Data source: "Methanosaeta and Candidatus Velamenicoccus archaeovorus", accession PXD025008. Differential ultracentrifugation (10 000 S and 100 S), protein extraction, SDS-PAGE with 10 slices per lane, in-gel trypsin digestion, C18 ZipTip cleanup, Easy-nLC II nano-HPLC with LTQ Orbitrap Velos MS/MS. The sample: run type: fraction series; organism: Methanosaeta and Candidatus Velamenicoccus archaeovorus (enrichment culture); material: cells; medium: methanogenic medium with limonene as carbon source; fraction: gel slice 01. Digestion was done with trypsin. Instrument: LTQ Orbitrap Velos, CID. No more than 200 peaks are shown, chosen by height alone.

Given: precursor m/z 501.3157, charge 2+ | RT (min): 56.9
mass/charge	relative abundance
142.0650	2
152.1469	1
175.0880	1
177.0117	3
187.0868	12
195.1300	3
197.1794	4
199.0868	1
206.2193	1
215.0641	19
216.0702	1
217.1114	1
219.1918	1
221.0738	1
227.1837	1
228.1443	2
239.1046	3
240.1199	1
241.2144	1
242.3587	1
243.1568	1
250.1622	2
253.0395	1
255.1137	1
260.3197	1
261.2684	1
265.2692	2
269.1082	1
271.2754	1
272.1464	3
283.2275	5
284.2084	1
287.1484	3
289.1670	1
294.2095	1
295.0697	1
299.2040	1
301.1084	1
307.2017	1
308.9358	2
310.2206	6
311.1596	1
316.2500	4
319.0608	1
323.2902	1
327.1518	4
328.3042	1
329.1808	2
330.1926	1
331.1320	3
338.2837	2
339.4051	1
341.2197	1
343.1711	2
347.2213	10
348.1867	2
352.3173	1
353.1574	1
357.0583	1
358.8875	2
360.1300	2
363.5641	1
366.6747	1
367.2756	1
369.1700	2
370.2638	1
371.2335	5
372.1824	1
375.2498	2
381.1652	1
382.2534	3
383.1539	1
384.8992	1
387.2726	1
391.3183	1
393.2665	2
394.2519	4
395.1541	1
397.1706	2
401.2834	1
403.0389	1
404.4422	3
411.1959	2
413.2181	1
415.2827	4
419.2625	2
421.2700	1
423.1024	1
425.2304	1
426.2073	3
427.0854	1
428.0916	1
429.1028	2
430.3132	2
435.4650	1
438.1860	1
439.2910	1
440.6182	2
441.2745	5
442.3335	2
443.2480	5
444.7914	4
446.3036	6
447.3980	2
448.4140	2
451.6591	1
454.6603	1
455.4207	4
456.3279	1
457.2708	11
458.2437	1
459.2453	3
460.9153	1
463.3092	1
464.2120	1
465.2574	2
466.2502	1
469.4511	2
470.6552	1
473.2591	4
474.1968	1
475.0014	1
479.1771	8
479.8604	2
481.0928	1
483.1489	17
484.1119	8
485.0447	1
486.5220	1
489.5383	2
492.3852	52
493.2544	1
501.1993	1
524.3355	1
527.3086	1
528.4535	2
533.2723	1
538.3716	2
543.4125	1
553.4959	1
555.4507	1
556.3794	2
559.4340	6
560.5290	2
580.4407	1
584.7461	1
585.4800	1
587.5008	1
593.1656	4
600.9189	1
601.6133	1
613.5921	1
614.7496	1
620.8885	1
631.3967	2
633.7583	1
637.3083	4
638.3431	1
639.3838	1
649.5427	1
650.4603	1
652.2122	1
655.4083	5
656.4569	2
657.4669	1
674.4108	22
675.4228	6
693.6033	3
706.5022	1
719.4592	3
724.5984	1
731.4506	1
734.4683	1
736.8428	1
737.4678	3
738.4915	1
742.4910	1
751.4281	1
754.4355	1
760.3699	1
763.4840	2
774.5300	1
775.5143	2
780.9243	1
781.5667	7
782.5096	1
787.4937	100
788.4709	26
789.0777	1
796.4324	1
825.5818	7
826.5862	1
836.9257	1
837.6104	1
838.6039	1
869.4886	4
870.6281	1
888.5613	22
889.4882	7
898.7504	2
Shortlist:
  ITLDLVSLK - 99%
Modified residues: none; Elemental formula: C46H84N10O14; Calculated monoisotopic mass: 1000.6168 Da; Error: -0.0 ppm; Intensity explained: 31%; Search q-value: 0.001; Residues whose order the peaks leave open: S7-K9
Explained peaks:
347.2213	y(3)
446.3036	y(4)
674.4108	y(6)
787.4937	y(7)
394.2519	y(7)(2+)
888.5613	y(8)
444.7914	y(8)(2+)
443.2480	b(4)
655.4083	b(6)
330.1926	y(3)-17
310.2206	b(3)-18
425.2304	b(4)-18
441.2745	internal-LDLV
675.4228	y(6) iso1